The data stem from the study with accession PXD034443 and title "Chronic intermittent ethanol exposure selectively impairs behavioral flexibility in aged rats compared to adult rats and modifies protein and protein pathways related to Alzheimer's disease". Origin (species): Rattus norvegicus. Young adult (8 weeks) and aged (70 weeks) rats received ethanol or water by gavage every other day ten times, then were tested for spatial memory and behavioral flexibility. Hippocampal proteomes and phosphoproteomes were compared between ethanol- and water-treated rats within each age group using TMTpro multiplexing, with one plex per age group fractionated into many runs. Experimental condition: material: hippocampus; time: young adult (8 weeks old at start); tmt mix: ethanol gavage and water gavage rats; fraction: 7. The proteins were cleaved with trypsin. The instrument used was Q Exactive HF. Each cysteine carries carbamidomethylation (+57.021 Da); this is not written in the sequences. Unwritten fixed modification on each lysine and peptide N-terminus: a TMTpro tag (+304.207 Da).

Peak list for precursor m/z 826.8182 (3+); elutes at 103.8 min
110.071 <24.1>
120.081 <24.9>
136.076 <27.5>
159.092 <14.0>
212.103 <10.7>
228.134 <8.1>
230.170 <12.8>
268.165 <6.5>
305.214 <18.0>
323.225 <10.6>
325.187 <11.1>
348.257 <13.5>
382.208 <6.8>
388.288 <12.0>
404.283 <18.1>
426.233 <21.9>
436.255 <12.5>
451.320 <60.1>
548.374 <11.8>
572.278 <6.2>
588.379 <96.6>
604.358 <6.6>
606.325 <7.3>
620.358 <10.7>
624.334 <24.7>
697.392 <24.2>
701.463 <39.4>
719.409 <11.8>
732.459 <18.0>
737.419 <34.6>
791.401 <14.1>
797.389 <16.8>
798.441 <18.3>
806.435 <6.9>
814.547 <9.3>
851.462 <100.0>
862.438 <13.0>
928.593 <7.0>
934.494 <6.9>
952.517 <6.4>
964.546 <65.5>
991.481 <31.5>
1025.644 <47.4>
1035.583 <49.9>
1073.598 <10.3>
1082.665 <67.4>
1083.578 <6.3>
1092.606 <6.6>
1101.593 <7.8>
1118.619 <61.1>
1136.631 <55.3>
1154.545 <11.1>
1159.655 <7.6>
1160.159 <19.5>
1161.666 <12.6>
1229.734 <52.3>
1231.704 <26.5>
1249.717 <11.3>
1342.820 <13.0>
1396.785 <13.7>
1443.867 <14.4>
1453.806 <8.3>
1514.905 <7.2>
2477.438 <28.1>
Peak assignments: 851.462 = b5+, 588.379 = y2+, 1082.665 = y7+, 964.546 = b6+, 1118.619 = b8-H2O+, 451.320 = y1+, 1136.631 = b8+, 1229.734 = y8+, 1035.583 = b7+, 1025.644 = y6+, 701.463 = y3+, 737.419 = b4+, 1231.704 = b9-H2O+, 120.081 = imm(F), 624.334 = b3+, 110.071 = imm(H), 305.214 = tag ion, 1443.867 = y10+, 1396.785 = b10+, 1342.820 = y9+, 436.255 = b1+, 719.409 = b4-H2O+, 1249.717 = b9+, 325.187 = int(PNL), 212.103 = int(PN), 814.547 = y4+, 1453.806 = b11+, 228.134 = int(LN), 606.325 = b3-H2O+, 1514.905 = y11+, 928.593 = y5+, 382.208 = int(GPNL)
Putative peptide: MTSLNLATIFGPNLLHK
Match probability: 0.99
Mods: only the fixed ones; Calculated mass: 2477.4325 Da; Mass error: +0.1 ppm; Backbone bonds with an ion: 15 of 16; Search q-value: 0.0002; Observed mass: 2477.433 Da